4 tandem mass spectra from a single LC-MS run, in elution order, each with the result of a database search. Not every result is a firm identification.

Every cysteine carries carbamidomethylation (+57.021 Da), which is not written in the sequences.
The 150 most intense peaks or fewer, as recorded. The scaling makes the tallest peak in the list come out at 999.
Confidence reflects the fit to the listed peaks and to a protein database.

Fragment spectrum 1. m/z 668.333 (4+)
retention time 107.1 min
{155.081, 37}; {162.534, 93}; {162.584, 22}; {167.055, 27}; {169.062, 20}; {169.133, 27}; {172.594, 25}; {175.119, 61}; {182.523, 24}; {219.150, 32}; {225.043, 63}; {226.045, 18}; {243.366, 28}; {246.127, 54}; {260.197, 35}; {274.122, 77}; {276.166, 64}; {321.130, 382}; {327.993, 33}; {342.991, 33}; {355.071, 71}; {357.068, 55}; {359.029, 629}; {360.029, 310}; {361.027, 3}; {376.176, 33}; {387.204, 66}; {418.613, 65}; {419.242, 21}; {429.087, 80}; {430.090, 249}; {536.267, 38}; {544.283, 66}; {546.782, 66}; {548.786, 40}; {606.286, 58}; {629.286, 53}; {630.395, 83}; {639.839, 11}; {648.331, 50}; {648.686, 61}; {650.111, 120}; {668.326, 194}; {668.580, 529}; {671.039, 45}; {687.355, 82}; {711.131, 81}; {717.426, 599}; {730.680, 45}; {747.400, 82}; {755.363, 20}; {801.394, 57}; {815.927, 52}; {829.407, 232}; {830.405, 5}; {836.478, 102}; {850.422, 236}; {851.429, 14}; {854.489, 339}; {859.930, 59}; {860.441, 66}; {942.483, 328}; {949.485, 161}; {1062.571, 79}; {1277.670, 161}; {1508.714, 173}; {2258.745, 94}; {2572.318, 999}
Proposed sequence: EREVDSLLHCSLS[+79.9663]PLHSGLSVVR (moderate, 70%) or EREVDSLLHCS[+79.9663]LSPLHSGLSVVR (very weak, 20%)
Source protein: Helicase SKI2W-like isoform X1 (LOC113090773, A0A6P6NUK5)
Fragment matches (first sequence): 717.426 = y7+, 854.489 = y8+, 942.483 = b8+, 829.407 = b7+, 1508.714 = b13-H3PO4+, 836.478 = y8-H2O+, 630.395 = y6+, 747.400 = y14-H3PO4++, 387.204 = a3+, 175.119 = y1+, 859.930 = b15-H3PO4++, 606.286 = b15+++, 629.286 = b5+, 815.927 = y15-H3PO4++, 830.405 = b7+ isotope

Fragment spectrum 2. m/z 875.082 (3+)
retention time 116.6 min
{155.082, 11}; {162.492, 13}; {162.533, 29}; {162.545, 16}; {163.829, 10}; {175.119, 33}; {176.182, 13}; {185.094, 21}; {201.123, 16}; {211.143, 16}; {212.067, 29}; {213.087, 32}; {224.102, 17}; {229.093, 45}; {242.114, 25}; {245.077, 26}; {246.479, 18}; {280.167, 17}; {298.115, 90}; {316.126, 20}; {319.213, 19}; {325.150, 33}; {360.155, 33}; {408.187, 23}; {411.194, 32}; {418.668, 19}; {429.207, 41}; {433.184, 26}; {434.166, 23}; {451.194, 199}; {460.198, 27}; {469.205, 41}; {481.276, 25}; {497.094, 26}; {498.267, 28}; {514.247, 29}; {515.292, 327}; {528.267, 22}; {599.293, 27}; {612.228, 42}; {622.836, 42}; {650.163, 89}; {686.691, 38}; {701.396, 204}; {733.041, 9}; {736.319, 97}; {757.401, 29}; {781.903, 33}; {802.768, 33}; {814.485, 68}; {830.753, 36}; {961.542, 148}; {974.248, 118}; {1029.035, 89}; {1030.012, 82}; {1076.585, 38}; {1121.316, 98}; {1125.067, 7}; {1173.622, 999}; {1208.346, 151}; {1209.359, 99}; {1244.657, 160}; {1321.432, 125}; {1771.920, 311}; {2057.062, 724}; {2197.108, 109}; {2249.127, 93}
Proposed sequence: SGPS[+79.9663]SAPSTPLSTEAPDFLSVPKDR (weak, 50%) or SGPSS[+79.9663]APSTPLSTEAPDFLSVPKDR (very weak, 35%) or something else (very weak, 15%)
Source protein: Cytoplasmic phosphatidylinositol transfer protein 1 (LOC113054500, A0A6P6KU96)
Fragment matches (first sequence): 1173.622 = y10+, 2057.062 = y19+, 515.292 = y4+, 1771.920 = y16+, 701.396 = y6+, 1244.657 = y11+, 961.542 = y8+, 2197.108 = y21-H2O+, 1029.035 = y19++, 814.485 = y7+, 622.836 = y11++, 469.205 = b6-H3PO4+, 1076.585 = y9+, 360.155 = internal PDF, 175.119 = y1+, 213.087 = internal PD, 498.267 = y4-NH3+, 481.276 = y8++, 242.114 = b3+, 528.267 = internal PLSTE, 185.094 = internal PS, 224.102 = b3-H2O+, 201.123 = internal LS, 211.143 = internal PL, 155.082 = internal GP

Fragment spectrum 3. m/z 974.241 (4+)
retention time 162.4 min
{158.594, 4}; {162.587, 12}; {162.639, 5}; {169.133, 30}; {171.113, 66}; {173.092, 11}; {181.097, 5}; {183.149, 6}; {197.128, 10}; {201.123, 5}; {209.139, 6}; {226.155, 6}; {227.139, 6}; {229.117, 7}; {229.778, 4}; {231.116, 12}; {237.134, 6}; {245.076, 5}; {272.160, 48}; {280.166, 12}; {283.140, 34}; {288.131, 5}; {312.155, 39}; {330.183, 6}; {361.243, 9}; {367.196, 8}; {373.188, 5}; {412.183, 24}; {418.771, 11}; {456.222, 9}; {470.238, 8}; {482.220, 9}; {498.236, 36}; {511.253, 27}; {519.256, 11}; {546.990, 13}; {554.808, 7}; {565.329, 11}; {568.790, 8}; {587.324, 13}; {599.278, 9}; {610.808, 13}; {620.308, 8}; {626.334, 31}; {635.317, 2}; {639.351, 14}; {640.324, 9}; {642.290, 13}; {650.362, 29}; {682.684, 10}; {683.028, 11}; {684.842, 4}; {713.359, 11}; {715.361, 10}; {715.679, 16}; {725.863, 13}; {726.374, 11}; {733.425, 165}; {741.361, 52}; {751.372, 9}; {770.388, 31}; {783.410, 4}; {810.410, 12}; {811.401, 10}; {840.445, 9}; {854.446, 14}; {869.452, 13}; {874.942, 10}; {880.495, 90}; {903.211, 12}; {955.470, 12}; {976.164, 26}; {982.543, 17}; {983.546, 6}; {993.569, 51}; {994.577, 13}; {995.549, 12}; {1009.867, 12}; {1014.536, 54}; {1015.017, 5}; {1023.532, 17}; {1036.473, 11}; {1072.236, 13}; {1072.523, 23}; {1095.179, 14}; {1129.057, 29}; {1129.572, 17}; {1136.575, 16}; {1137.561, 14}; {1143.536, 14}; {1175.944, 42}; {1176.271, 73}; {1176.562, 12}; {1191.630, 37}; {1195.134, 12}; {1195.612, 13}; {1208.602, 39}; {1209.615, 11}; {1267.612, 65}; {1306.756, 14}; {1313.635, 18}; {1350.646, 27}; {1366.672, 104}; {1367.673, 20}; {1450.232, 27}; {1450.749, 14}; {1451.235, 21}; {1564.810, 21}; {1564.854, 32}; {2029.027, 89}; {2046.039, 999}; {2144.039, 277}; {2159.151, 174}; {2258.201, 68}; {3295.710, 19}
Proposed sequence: VATPVDWKPGQEVMVIPS[+79.9663]LSDEEANKLFPAGFTLK (weak, 55%) or VATPVDWKPGQEVMVIPSLS[+79.9663]DEEANKLFPAGFTLK (very weak, 35%)
Source protein: Peroxiredoxin-6 (prdx6, A0A6P6RNE4)
Fragment matches (first sequence): 2046.039 = y19-H3PO4+, 2144.039 = y19+, 2159.151 = y20-H3PO4+, 733.425 = y7+, 880.495 = y8+, 2258.201 = y21-H3PO4+, 171.113 = b2+, 993.569 = y9+, 272.160 = b3+, 312.155 = internal PVD, 498.236 = internal PVDW, 283.140 = internal PGQ, 1564.854 = y14+, 626.334 = internal PVDWK, 169.133 = internal PV-CO, 1129.057 = y20++, 511.253 = internal PGQEV, 1450.232 = y27-H3PO4++, 412.183 = internal PGQE, 1072.523 = y19++, 1023.532 = y19-H3PO4++, 1306.756 = y12+, 587.324 = internal PAGFTL, 994.577 = y9+ isotope, 642.290 = internal PGQEVM, 1195.134 = y22-H3PO4++, 231.116 = internal VM, 810.410 = b15-H2O++, 565.329 = y5+, 173.092 = internal AT, 874.942 = y16-H2O++, 715.361 = y19+++, 197.128 = internal PV, 840.445 = y15++, 751.372 = b7-H2O+, 361.243 = y3+, 229.117 = internal EV, 330.183 = internal VMV, 226.155 = internal KP, 201.123 = internal LS, 373.188 = internal FPAG, 245.076 = internal DE

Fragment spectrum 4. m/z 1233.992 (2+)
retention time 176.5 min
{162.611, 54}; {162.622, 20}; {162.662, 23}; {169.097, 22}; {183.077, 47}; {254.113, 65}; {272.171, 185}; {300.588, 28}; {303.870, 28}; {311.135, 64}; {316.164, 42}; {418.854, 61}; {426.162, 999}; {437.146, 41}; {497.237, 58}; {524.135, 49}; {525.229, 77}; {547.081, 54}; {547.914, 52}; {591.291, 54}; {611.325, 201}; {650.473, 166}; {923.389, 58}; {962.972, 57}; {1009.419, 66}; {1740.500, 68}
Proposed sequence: [+42.0106]-S[+79.9663]AAGDVPAFFQNMGSSS[+79.9663]PNQPR (moderate, 70%) or [+42.0106]-S[+79.9663]AAGDVPAFFQNMGS[+79.9663]SSPNQPR (very weak, 10%) or [+42.0106]-S[+79.9663]AAGDVPAFFQNMGSS[+79.9663]SPNQPR (very weak, 10%)
Fragment matches (first sequence): 426.162 = b5-H3PO4+, 611.325 = y5+, 272.171 = y2+, 525.229 = b6-H3PO4+, 1009.419 = y9+, 254.113 = b3-H3PO4+, 311.135 = b4-H3PO4+, 497.237 = y4-NH3+, 591.291 = internal PAFFQ, 524.135 = b5+, 183.077 = b2-H3PO4+, 316.164 = internal PAF, 169.097 = internal PA

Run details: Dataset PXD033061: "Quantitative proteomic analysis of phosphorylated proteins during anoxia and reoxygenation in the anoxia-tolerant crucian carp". Species sampled: Carassius carassius. The sample: material: brain; extract: phosphopeptides (TiO2 enrichment). The proteins underwent trypsin digestion. Measurements were performed with Q Exactive as the instrument.